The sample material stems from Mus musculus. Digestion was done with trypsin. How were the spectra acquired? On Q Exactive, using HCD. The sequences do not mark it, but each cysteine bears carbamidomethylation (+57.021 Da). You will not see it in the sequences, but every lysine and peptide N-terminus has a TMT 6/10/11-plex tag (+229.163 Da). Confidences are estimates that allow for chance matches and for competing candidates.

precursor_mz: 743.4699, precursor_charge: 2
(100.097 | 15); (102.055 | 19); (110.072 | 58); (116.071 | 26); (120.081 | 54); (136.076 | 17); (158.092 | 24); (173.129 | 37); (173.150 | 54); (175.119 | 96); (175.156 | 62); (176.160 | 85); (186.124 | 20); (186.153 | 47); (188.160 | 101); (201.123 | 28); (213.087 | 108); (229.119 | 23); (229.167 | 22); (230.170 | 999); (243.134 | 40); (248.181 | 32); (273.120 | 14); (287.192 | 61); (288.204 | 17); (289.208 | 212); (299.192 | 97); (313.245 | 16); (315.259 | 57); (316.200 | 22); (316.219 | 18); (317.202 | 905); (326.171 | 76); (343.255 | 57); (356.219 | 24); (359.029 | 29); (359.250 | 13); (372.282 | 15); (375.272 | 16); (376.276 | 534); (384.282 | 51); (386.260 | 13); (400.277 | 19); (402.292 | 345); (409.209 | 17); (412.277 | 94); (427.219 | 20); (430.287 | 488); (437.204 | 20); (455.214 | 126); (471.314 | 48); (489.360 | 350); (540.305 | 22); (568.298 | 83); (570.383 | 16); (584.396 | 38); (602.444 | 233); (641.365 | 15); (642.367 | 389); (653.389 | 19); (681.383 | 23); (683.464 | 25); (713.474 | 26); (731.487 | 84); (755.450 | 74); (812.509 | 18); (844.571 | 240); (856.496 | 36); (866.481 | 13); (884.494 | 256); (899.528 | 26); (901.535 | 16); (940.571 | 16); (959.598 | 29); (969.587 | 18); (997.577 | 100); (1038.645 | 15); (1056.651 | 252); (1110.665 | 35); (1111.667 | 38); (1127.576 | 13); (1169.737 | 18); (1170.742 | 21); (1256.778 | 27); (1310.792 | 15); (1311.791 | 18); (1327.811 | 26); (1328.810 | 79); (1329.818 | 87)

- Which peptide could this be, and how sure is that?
  #1 SLPDLEILK (very strong)

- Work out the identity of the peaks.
  102.055 → imm. E
201.123 → DL-CO internal
213.087 → PD internal
229.119 → DL internal
230.170 → cleaved tag
243.134 → LE internal
289.208 → a1
317.202 → b1
326.171 → LPD internal
356.219 → LEI internal
359.250 → y1-NH3
376.276 → y1
402.292 → a2
412.277 → b2-H2O
430.287 → b2
455.214 → PDLE internal
489.360 → y2
568.298 → PDLEI internal
602.444 → y3
642.367 → b4
681.383 → PDLEIL internal
713.474 → y4-H2O
731.487 → y4
755.450 → b5
844.571 → y5
856.496 → a6
866.481 → b6-H2O
884.494 → b6
959.598 → y6
969.587 → a7
997.577 → b7
1038.645 → y7-H2O
1056.651 → y7
1110.665 → b8
1111.667 → b8 M+1
1169.737 → y8
1170.742 → y8 M+1

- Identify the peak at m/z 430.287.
  The peak at m/z 430.287 is the ion b2, which here means the first 2 residues (SL), charge 1+.

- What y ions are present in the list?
  y1, y2, y3, y4, y5, y6, y7 and y8.